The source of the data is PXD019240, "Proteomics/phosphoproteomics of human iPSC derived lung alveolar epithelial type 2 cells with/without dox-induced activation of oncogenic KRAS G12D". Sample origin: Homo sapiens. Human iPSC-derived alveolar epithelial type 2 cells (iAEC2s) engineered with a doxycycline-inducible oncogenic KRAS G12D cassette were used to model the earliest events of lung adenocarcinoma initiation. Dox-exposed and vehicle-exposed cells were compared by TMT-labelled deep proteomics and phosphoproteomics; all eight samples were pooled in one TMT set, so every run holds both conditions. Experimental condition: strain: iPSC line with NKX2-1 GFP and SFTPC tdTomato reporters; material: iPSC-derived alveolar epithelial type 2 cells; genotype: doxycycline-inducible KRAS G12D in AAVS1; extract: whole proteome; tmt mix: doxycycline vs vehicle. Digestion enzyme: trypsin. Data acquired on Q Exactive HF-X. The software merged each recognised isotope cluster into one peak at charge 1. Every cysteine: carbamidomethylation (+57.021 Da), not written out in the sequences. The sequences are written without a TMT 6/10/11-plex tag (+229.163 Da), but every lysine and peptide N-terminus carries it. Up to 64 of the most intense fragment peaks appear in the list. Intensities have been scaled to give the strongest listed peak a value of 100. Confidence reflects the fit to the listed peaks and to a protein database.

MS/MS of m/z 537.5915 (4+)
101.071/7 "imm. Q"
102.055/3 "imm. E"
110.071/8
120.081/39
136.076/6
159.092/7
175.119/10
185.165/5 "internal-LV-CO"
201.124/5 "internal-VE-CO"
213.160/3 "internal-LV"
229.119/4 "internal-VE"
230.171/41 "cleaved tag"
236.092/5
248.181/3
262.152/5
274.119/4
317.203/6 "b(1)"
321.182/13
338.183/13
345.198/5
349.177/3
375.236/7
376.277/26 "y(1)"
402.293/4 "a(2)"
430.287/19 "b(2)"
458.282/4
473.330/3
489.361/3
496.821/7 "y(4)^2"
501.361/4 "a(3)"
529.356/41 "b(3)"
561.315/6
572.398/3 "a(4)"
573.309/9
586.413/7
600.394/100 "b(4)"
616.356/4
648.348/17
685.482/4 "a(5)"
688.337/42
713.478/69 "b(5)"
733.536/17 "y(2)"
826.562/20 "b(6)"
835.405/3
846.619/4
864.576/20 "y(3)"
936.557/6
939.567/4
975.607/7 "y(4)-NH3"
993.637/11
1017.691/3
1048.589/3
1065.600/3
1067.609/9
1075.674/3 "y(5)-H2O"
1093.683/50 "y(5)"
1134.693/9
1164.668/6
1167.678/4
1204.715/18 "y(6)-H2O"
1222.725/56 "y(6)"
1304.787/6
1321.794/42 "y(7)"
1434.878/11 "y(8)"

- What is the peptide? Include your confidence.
    SLVALLVETQMKK	high

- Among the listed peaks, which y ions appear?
  y1, y2, y3, y4, y5, y6, y7 and y8.